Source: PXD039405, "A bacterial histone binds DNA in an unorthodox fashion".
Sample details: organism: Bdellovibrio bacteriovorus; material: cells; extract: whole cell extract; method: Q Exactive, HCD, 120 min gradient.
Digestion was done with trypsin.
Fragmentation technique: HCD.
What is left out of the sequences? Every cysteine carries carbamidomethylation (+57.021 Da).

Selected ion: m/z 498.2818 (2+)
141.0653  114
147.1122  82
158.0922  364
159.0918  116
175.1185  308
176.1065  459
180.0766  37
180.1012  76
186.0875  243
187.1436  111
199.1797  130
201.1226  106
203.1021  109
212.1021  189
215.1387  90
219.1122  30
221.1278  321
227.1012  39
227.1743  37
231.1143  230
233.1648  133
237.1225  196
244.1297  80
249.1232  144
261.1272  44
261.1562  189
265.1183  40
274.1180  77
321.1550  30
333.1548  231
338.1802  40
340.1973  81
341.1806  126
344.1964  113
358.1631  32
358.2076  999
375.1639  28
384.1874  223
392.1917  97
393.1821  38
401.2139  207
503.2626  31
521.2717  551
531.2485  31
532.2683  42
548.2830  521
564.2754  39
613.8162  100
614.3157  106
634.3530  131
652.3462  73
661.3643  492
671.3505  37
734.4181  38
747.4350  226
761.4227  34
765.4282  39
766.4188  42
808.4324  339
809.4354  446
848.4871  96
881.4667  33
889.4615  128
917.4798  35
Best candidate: FTLIYPNK
Conf.: 0.99
Mods: none; Molecular formula: C49H74N10O12; Mass error: +0.3 ppm; Explained intensity: 34%; Order not shown by the fragments: none
Peaks accounted for: 147.11 = y1 +K; 261.16 = y2 +N; 358.21 = y3 +P; 521.27 = y4 +Y; 634.35 = y5 +I; 747.44 = y6 +L; 848.49 = y7 +T; 249.12 = b2 +FT; 244.13 = y2-17; 340.20 = y3-18; 341.18 = y3-17; 503.26 = y4-18; 231.11 = b2-18; 344.20 = b3-18; 221.13 = a2; 375.16 = int. YPN